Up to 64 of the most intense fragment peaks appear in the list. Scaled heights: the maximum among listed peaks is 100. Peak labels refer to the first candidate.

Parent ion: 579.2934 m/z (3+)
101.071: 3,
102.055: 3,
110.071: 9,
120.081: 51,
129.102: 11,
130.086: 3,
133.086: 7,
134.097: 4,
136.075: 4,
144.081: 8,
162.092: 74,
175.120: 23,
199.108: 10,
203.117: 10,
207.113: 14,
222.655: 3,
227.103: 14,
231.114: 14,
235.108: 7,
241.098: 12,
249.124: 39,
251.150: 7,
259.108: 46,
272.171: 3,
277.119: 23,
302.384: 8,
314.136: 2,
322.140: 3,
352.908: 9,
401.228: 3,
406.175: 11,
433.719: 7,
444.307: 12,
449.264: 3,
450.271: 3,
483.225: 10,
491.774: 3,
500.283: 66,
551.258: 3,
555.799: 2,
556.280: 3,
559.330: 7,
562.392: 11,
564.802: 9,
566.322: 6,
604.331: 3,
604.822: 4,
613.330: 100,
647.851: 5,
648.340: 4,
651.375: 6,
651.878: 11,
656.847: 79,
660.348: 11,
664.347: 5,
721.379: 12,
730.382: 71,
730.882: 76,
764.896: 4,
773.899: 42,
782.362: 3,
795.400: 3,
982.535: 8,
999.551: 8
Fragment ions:
- imm(E), 102.055
- imm(F), 120.081
- a1, 162.092
- y1, 175.120
- internal-PT, 199.108
- internal-SF-CO, 207.113
- y3++, 222.655
- internal-PE, 227.103
- internal-SF, 235.108
- a2, 249.124
- b2-H2O, 259.108
- b2, 277.119
- internal-SPE, 314.136
- internal-SFS, 322.140
- y6++, 401.228
- b3-H2O, 406.175
- y3, 444.307
- y8-NH3++, 491.774
- y8++, 500.283
- y9-H2O++, 555.799
- y4, 559.330
- y9++, 564.802
- y10-H2O++, 604.331
- y10-NH3++, 604.822
- y10++, 613.330
- y11-H2O++, 647.851
- y11-NH3++, 648.340
- y11++, 656.847
- y12-H2O++, 721.379
- y12++, 730.382
- y12++ isotope, 730.882
- y13-H2O++, 764.896
- y13++, 773.899
- y8-NH3, 982.535
- y8, 999.551
Likeliest peptide: (+42.01)-FSFSPEPTLEDIRR
How sure: 0.99
Modifications: acetylation on the N-terminus | Calculated mass: 1734.8577 Da | Species: Homo sapiens

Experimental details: This sample is of Homo sapiens origin. Conditions of this sample: material: cultured breast cancer cells. Proteolytic enzyme: trypsin. Which fragmentation method? HCD.